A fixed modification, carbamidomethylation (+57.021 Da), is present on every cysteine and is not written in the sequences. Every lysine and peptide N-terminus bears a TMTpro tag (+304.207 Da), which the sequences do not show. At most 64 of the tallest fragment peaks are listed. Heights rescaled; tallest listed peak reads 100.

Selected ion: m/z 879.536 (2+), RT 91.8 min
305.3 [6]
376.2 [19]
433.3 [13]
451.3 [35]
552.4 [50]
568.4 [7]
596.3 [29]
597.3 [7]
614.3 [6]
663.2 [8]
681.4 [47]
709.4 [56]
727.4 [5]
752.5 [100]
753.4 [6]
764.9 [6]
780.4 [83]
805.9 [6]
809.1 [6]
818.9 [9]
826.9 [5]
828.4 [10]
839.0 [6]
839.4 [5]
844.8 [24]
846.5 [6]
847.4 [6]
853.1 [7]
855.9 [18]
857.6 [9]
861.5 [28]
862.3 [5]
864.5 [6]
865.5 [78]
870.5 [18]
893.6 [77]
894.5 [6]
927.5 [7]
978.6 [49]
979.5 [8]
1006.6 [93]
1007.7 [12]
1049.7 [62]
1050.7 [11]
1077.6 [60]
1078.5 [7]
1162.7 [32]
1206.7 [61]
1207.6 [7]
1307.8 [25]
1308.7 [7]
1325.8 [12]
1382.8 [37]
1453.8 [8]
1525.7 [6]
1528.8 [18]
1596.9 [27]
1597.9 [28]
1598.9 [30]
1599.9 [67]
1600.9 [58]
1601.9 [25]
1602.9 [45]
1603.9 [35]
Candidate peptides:
1) AGYLALLAETK | 99%
Modified residues: only the fixed ones | Bond coverage: 10 of 10 | Protein: Protein acetyltransferase (KY5_7217, A0A291QLA6) | Residues: 71-81 | Residues whose order the peaks leave open: none
Fragment annotation:
| m/z | ion |
|---|---|
| 376.2 | b1 |
| 433.3 | b2 |
| 451.3 | y1 |
| 552.4 | y2 |
| 568.4 | a3 |
| 596.3 | b3 |
| 597.3 | b3 isotope |
| 681.4 | y3 |
| 709.4 | b4 |
| 752.5 | y4 |
| 753.4 | y4 isotope |
| 780.4 | b5 |
| 847.4 | y5-H2O |
| 865.5 | y5 |
| 870.5 | prec-H2O^2 |
| 893.6 | b6 |
| 894.5 | b6 isotope |
| 978.6 | y6 |
| 979.5 | y6 isotope |
| 1006.6 | b7 |
| 1007.7 | b7 isotope |
| 1049.7 | y7 |
| 1050.7 | y7 isotope |
| 1077.6 | b8 |
| 1078.5 | b8 isotope |
| 1162.7 | y8 |
| 1206.7 | b9 |
| 1207.6 | b9 isotope |
| 1307.8 | b10 |
| 1308.7 | b10 isotope |
| 1325.8 | y9 |
| 1382.8 | y10 |

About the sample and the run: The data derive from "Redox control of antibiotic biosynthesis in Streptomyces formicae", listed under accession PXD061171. Sample species: Streptomyces formicae. The proteins were cleaved with trypsin. Mass spectrometer: Orbitrap Eclipse. Fragmentation method: CID. Fragment tolerance: 0.5 m/z.